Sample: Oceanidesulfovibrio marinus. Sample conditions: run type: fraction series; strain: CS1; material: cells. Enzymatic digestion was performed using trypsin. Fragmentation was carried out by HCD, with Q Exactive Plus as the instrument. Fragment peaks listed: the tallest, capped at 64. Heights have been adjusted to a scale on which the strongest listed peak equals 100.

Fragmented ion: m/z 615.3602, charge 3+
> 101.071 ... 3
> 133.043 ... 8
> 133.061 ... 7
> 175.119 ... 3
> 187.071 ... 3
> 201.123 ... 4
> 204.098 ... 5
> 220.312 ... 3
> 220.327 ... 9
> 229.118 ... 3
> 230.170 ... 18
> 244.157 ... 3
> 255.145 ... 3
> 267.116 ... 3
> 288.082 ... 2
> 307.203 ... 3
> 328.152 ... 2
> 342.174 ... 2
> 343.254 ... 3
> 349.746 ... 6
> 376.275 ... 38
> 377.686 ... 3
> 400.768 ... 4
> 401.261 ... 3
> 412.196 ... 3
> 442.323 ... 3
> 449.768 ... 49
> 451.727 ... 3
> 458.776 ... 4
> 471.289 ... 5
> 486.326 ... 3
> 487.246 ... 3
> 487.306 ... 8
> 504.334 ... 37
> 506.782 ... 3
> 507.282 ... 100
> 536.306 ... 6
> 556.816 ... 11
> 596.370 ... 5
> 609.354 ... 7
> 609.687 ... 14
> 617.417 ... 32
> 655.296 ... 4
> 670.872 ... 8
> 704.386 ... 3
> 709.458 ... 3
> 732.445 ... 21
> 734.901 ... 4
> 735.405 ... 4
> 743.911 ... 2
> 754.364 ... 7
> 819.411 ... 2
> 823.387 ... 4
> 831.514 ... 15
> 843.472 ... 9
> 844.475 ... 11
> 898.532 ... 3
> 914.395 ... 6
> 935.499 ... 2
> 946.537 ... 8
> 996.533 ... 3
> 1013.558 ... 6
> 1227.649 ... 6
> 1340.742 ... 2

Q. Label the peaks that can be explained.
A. 101.071: immonium Q, 201.123: internal DL-CO, 229.118: internal DL, 230.170: tag ion, 244.157: y2-NH3²⁺, 288.082: internal GDD, 307.203: b3²⁺, 376.275: y1, 449.768: b6²⁺, 486.326: y2-H2O, 487.306: y2-NH3, 504.334: y2, 507.282: b7²⁺, 556.816: b8²⁺, 596.370: b3-NH3, 609.354: p-H2O³⁺, 609.687: p-NH3³⁺, 617.417: y3, 670.872: b10²⁺, 709.458: b4-NH3, 732.445: y4, 734.901: b11²⁺, 735.405: b11²⁺ isotope, 831.514: y5, 898.532: b6, 946.537: y6, 996.533: b7-NH3, 1013.558: b7, 1227.649: b9, 1340.742: b10

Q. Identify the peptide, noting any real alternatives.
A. (+229.16)-RVQLGDDVDLQK(+229.16) (99%)